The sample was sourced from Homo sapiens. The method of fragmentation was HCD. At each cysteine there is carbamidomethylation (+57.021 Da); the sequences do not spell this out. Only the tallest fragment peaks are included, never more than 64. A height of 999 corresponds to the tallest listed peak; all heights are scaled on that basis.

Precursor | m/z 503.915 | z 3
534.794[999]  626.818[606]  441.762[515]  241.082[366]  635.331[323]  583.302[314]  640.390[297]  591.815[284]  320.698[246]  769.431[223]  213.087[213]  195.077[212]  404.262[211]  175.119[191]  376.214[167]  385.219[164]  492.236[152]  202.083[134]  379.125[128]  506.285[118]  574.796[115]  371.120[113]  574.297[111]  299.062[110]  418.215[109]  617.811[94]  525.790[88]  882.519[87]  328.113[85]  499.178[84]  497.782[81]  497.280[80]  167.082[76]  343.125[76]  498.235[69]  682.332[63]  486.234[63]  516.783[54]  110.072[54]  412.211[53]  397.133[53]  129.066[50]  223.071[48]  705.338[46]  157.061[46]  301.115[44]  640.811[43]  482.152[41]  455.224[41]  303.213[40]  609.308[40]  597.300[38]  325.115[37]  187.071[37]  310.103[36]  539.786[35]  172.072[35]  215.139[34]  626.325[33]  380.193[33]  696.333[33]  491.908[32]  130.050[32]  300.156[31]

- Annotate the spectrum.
  110.072 -> imm(H), 172.072 -> NG internal, 175.119 -> y1, 187.071 -> GE internal, 202.083 -> SN internal, 213.087 -> a2, 223.071 -> b2-H2O, 241.082 -> b2, 300.156 -> GEI internal, 301.115 -> NGE internal, 303.213 -> y2, 310.103 -> b3-H2O, 320.698 -> y5++, 328.113 -> b3, 376.214 -> y6-H2O++, 380.193 -> IEH internal, 385.219 -> y6++, 404.262 -> y3, 441.762 -> y7++, 482.152 -> b5-NH3, 497.280 -> y8-H2O++, 497.782 -> y8-H2O++ isotope, 498.235 -> precursor-NH3+++, 499.178 -> b5, 506.285 -> y8++, 525.790 -> y9-H2O++, 534.794 -> y9++, 583.302 -> y10-NH3++, 591.815 -> y10++, 626.325 -> y11-H2O++, 626.818 -> y11-NH3++, 635.331 -> y11++, 640.390 -> y5, 769.431 -> y6, 882.519 -> y7

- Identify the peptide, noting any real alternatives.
  [-17.0265]-QESNGEIEHVTKR 0.99

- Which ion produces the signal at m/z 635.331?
  That's y11++ at m/z 635.331, in other words the last 11 residues (SNGEIEHVTKR), charge 2+.

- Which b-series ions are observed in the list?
  b2, b3 and b5.

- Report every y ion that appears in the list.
  y1, y2, y3, y5, y6, y7, y8, y9, y10 and y11.

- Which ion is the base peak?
  What appears at m/z 534.794 is y9++, namely the last 9 residues (GEIEHVTKR), charge 2+.